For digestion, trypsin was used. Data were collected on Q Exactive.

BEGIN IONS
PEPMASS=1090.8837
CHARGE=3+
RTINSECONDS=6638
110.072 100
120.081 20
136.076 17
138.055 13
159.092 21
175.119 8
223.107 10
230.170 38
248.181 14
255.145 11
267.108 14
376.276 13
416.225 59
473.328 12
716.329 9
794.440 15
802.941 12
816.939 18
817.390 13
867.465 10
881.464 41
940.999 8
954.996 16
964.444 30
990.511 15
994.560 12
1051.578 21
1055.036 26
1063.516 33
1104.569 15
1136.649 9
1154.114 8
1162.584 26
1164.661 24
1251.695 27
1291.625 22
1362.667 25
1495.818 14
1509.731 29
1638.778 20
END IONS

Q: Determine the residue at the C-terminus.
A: Arginine, R.

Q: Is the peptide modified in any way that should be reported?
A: Yes. Modification entry: a TMT 6/10/11-plex tag on K4.

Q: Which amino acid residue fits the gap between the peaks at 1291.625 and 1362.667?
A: The step is 71.042; alanine (A) has residue mass 71.037 and matches it.

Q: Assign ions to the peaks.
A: 110.072 (immonium H) | 416.225 (y4) | 881.464 (b5) | 230.170 (cleaved tag) | 1063.516 (y10) | 964.444 (y9) | 1509.731 (y14) | 1251.695 (b9) | 1055.036 (b16^2) | 1162.584 (y11) | 1362.667 (y13) | 1164.661 (b8) | 1291.625 (y12) | 159.092 (immonium W) | 1051.578 (b7) | 120.081 (immonium F) | 1638.778 (y15) | 816.939 (b12^2) | 136.076 (immonium Y) | 954.996 (b14^2) | 794.440 (b4) | 990.511 (b15^2) | 1104.569 (b17^2) | 267.108 (int(HE)) | 1495.818 (b11) | 994.560 (b6) | 255.145 (y2-NH3) | 223.107 (a2) | 716.329 (y7) | 175.119 (y1) | 1154.114 (b18^2)

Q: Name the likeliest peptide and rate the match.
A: SYWK(tmt)SLGISPFHEFAEVVFTANDSGPR (prob. 0.99)

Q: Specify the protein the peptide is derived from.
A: Transthyretin (TTR, O46375), residues 97 to 123.

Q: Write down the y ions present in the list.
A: y1, y4, y7, y9, y10, y11, y12, y13, y14 and y15.